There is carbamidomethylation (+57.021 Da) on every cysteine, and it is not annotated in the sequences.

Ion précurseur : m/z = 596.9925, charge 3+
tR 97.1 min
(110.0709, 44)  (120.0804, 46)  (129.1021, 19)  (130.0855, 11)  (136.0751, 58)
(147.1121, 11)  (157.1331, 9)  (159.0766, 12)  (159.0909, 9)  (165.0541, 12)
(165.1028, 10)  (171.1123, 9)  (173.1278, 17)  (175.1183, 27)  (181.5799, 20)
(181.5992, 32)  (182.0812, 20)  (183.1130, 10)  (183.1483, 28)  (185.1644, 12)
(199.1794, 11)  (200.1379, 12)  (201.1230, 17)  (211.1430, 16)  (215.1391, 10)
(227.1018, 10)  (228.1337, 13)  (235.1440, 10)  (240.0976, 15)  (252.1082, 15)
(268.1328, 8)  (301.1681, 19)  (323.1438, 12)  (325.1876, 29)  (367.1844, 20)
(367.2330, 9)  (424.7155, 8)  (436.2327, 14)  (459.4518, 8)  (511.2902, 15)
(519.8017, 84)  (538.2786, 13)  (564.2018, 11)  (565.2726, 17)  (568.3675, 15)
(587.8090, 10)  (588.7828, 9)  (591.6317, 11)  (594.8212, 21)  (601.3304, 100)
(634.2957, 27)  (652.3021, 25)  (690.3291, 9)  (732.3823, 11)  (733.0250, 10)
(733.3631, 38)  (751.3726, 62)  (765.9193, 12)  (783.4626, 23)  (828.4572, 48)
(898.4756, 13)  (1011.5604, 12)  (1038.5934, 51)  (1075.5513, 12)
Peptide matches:
1) HNALESVPLNLPESLR	high
Formula: C78H129N23O25 | Calculated mass: 1787.9530 Da | Share of listed intensity explained: 62% | Cleavages seen: 11 of 15 | Protein: Mimecan (OGN, P20774) | Protein's organism: Homo sapiens | Measured neutral mass: 1787.956 Da | Termini: one end was not made by the enzyme
Identified fragments: imm H at 110.07, int SL-CO at 173.13, y1 at 175.12, int SL-H2O at 183.11, int PL-CO at 183.15, int LN-CO at 200.14, int SL at 201.12, int PL at 211.14, int PE at 227.10, int LN at 228.13, b2 at 252.11, y5 2+ at 301.17, b3 at 323.14, int PLN at 325.19, b7-H2O 2+ at 367.18, b8 2+ at 424.72, b4 at 436.23, y9-NH3 2+ at 511.29, y9 2+ at 519.80, b10 2+ at 538.28, b5 at 565.27, b11 2+ at 594.82, y5 at 601.33, b6-H2O at 634.30, b6 at 652.30, b7-H2O at 733.36, b7 at 751.37, y7 at 828.46, y9 at 1038.59, b10 at 1075.55

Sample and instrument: The biological material was derived from Homo sapiens. Sample details: material: sural nerve tissue, fresh frozen; extract: RIPA buffer then 8 M urea, Bullet Blender; dose: 4700 µg tissue. The peptides come from proteins digested with trypsin. Acquired on Orbitrap Eclipse with HCD.